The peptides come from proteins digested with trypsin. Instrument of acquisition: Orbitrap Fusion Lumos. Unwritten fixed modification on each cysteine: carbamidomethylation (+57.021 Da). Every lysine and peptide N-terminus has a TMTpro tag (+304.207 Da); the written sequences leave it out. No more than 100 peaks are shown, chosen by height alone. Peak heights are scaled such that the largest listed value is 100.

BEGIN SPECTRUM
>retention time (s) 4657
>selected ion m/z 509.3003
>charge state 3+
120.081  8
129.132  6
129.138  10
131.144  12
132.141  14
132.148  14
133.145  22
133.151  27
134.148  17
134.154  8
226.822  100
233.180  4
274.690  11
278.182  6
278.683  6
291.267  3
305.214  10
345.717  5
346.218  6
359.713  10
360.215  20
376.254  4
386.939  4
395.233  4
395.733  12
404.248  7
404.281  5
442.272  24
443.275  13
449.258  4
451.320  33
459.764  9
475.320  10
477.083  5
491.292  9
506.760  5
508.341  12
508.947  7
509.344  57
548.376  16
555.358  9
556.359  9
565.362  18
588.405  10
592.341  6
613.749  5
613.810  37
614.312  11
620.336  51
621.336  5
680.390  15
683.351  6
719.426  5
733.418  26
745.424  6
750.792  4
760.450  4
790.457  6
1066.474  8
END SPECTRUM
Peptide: WEILDGGK - 99%
Modified residues: only the fixed ones | Formula: C58[13C]14H114N12[15N]4O19 | Calculated mass: 1524.8797 Da | Precursor mass error: -0.4 ppm | Share of listed intensity explained: 38% | Bond coverage: 6 of 7 | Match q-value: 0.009 | Measured neutral mass: 1524.879 Da | Order not fixed by the main ion series: none
Peak annotations: tag reporter = 129.132, tag reporter = 129.138, tag reporter = 131.144, tag reporter = 132.141, tag reporter = 132.148, tag reporter = 133.145, tag reporter = 133.151, tag reporter = 134.148, tag reporter = 134.154, whole tag = 305.214, y1 = 451.320, b1 = 491.292, y3 = 565.362, a2 = 592.341, b2 = 620.336, b2 isotope = 621.336, y4 = 680.390, b3 = 733.418